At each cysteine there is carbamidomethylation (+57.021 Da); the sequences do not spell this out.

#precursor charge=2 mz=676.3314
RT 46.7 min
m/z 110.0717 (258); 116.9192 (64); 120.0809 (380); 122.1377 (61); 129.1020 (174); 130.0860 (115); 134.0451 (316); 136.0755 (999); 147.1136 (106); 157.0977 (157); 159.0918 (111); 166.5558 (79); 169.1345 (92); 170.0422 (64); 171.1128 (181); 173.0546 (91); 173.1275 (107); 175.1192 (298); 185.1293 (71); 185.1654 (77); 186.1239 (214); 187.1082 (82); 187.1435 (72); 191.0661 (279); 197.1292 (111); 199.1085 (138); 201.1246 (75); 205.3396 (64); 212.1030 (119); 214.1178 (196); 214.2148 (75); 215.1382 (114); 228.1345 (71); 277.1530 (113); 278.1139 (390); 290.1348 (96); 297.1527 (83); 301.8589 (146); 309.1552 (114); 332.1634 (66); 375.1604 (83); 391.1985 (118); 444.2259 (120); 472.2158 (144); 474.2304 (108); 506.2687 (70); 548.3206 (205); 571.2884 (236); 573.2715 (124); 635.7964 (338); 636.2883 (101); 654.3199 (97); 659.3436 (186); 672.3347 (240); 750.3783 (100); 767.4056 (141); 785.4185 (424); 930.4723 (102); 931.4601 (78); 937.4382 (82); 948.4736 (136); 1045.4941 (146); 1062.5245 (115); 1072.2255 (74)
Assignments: y1+ (134.0451) | y2+ (191.0661) | y3+ (290.1348) | b2+ (199.1085) | b5+ (573.2715) | b6+ (672.3347) | b7+ (785.4185) | b8+ (948.4736) | b9+ (1062.5245) | y2-H2O+ (173.0546) | b6-H2O+ (654.3199) | b7-H2O+ (767.4056) | b8-H2O+ (930.4723) | b8-NH3+ (931.4601) | b9-NH3+ (1045.4941) | a2+ (171.1128) | int. PPN (309.1552) | int. LYN (391.1985) | int. PPNY (472.2158) | int. PPNYV (571.2884) | int. PNYVLY (750.3783) | imm Y (136.0755)
Peptide: TPPNYVLYNVGD
Match confidence: 99%
Runners-up: none found
Formula: C62H90N14O20 | Intensity explained: 44% | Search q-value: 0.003 | Observed mass: 1350.648 Da | Termini: one end was not made by the enzyme

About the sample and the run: For digestion, trypsin was used. Acquired on Q Exactive with HCD.